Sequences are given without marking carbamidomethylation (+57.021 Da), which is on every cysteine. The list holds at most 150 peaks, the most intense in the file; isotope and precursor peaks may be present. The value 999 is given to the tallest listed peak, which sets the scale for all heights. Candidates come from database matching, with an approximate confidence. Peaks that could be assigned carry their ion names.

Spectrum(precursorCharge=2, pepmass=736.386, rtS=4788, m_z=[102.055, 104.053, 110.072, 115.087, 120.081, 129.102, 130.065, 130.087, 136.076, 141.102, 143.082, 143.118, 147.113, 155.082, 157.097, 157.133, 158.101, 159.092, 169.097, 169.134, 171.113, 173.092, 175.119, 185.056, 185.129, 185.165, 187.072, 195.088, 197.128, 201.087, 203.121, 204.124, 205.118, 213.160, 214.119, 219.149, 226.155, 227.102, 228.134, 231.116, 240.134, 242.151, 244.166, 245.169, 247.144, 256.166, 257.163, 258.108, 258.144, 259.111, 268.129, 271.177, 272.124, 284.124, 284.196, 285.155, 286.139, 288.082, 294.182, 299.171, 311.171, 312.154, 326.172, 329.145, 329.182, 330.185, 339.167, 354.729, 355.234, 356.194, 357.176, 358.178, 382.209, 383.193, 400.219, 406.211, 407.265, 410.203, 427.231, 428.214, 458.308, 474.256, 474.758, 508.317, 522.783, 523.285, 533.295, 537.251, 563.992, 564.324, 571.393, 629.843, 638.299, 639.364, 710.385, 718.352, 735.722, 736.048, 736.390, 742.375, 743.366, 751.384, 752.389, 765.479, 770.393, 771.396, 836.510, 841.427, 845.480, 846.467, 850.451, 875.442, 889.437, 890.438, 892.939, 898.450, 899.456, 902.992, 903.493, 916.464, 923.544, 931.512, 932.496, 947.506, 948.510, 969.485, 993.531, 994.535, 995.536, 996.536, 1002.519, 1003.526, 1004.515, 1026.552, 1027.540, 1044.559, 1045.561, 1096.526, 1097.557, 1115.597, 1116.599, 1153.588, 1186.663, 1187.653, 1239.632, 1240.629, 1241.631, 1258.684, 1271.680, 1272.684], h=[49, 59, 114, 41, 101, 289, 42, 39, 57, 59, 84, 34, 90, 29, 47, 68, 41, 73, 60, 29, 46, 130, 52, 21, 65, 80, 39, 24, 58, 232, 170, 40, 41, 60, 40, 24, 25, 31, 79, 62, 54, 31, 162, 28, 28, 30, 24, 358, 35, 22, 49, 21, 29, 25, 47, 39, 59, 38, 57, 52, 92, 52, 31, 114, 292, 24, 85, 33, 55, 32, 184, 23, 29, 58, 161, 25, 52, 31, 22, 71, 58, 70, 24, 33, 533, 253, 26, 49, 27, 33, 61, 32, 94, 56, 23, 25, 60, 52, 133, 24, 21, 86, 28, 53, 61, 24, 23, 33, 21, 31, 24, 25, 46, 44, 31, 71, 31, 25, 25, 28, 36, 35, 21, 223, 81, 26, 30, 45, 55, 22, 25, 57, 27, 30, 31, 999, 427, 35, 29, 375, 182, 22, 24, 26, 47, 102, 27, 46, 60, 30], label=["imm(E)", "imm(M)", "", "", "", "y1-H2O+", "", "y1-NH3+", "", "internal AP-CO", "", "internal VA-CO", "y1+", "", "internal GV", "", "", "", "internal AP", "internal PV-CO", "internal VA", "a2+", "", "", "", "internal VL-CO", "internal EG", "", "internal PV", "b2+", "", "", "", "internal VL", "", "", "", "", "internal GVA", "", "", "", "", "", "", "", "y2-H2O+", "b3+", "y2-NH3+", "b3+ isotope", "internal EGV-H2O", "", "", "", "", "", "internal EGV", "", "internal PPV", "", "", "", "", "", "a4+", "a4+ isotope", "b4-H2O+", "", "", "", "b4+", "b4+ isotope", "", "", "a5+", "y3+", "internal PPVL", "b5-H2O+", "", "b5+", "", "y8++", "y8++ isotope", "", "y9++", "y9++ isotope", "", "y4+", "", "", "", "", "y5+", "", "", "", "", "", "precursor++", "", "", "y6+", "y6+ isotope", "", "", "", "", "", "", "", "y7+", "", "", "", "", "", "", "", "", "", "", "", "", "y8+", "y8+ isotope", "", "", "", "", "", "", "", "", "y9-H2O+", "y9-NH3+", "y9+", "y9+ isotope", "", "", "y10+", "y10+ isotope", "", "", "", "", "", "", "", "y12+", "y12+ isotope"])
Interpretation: AEGVAPPVLTMMQK
Probability correct: 99%
Other candidates: none
Modified residues: none | Elemental formula: C64H110N16O19S2 | Bonds covered: 11 of 13

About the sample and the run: Species sampled: Methylocystis hydrogenophila. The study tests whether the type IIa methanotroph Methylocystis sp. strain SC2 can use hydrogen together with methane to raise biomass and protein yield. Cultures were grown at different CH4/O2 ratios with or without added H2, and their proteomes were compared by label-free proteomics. Conditions of this sample: strain: SC2; material: cells. Proteins were proteolysed with trypsin. Instrument used: Q Exactive.